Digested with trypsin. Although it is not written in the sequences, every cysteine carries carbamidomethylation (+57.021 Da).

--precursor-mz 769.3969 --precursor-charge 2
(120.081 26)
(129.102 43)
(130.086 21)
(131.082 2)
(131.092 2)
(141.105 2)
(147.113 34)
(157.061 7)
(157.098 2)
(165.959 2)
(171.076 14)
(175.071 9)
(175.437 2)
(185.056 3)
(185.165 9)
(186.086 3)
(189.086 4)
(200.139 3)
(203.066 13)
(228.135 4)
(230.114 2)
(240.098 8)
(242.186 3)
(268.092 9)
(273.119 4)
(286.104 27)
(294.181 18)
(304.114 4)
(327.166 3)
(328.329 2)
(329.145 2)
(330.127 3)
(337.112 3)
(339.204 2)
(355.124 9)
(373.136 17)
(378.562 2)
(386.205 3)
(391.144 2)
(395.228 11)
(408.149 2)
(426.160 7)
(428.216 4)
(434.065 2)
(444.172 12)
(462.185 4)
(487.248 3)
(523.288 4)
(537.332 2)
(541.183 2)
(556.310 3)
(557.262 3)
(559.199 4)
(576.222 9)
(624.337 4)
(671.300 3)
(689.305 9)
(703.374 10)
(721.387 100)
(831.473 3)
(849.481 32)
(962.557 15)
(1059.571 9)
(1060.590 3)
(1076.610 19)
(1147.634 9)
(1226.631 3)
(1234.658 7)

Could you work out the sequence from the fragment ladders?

For the precursor at m/z 769.3969 in charge state 2+, the neutral mass is 1536.779 Da.

y ladder (C-terminus first), start = water + proton (19.018):
y1 147.113: +128.095 = K
y2 294.181: +147.068 = F
y3 395.228: +101.047 = T
y4 523.288: +128.060 = Q
y5 624.337: +101.049 = T
y6 721.387: +97.050 = P
y7 849.481: +128.094 = K
y8 962.557: +113.076 = L/I
y9 1076.610: +114.053 = N
y10 1147.634: +71.024 = A
Gap between the last y ion and the whole peptide (MH+): 390.15 = a stretch of undetermined residues

b series | from N-terminus | start H+ (1.007):
b2 203.066: +202.059 = a gap, perhaps A + M, or D + S
b3 304.114: +101.048 = T
b4 391.144: +87.030 = S
b5 462.185: +71.041 = A
b6 576.222: +114.037 = N
b7 689.305: +113.083 = L/I

That gives (202.059 Da)TSANLKPTQTFK; these steps do not settle the rest. Mass does not tell L from I, so L stands for either.

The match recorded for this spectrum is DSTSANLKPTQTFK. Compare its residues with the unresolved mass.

The gap of 202.059 is DS, calculated 202.059.
The whole peptide comes to 1536.778 Da, against 1536.779 measured.

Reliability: very high
Peak annotations:
147.113  y1
294.181  y2
395.228  y3
523.288  y4
624.337  y5
721.387  y6
849.481  y7
962.557  y8
1076.610  y9
1147.634  y10
203.066  b2
304.114  b3
391.144  b4
462.185  b5
576.222  b6
689.305  b7
129.102  y1-18
130.086  y1-17
703.374  y6-18
831.473  y7-18
1059.571  y9-17
185.056  b2-18
286.104  b3-18
373.136  b4-18
444.172  b5-18
559.199  b6-17
671.300  b7-18
175.071  a2
171.076  internal ST-18
186.086  internal AN
189.086  internal ST
200.139  internal NL-28
228.135  internal NL
230.114  internal TQ
242.186  internal LK
273.119  internal SAN
327.166  internal PTQ
386.205  internal SANL
428.216  internal PTQT
120.081  imm F